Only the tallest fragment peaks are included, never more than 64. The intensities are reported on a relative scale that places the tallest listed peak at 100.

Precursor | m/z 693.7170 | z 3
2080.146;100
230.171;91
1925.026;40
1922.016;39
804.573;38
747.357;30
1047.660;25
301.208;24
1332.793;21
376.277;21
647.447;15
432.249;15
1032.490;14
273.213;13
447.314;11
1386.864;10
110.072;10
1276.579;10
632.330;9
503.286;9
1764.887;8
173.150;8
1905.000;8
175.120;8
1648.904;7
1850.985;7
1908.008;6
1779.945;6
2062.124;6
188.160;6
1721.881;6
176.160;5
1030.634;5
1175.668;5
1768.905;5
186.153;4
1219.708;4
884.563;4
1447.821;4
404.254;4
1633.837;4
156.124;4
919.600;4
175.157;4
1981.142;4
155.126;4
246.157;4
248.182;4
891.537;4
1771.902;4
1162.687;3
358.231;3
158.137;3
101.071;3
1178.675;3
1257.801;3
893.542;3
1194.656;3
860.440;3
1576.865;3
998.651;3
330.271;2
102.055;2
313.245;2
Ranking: {"(tmt)-AMAEDLGDQDK(tmt)AK(tmt)": 0.99}
Mods: a TMT 6/10/11-plex tag on the N-terminus, a TMT 6/10/11-plex tag on K11 and a TMT 6/10/11-plex tag on K13
Monoisotopic mass: 2078.1286 Da
Precursor mass error: +0.3 ppm
Bond coverage: 12 of 12
Protein's organism: Homo sapiens
Measured neutral mass: 2078.129 Da
Order not shown by the fragments: none
Annotated peaks: y1+ +K(tmt) (376.277) | y2+ +A (447.314) | y3+ +K(tmt) (804.573) | y4+ +D (919.600) | y5+ +Q (1047.660) | y6+ +D (1162.687) | y7+ +G (1219.708) | y8+ +L (1332.793) | y9+ +D (1447.821) | y10+ +E (1576.865) | b1+ +(tmt)-A (301.208) | b2+ +M (432.249) | b3+ +A (503.286) | b4+ +E (632.330) | b5+ +D (747.357) | b6+ +L (860.440) | b8+ +GD (1032.490) | y5-NH3+ (1030.634) | a1+ (273.213) | a2+ (404.254) | Imm-Q (101.071) | Imm-E (102.055) | whole tag (230.171)

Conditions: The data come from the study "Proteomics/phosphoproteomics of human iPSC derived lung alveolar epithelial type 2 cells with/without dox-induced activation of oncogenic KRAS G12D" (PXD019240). The sample material stems from Homo sapiens. Sample conditions: strain: iPSC line with NKX2-1 GFP and SFTPC tdTomato reporters; material: iPSC-derived alveolar epithelial type 2 cells; genotype: doxycycline-inducible KRAS G12D in AAVS1; extract: whole proteome; tmt mix: doxycycline vs vehicle. The proteins underwent trypsin digestion. For these measurements the instrument was Q Exactive HF-X. Fragments with a clear isotope pattern were recalculated as singly charged ions.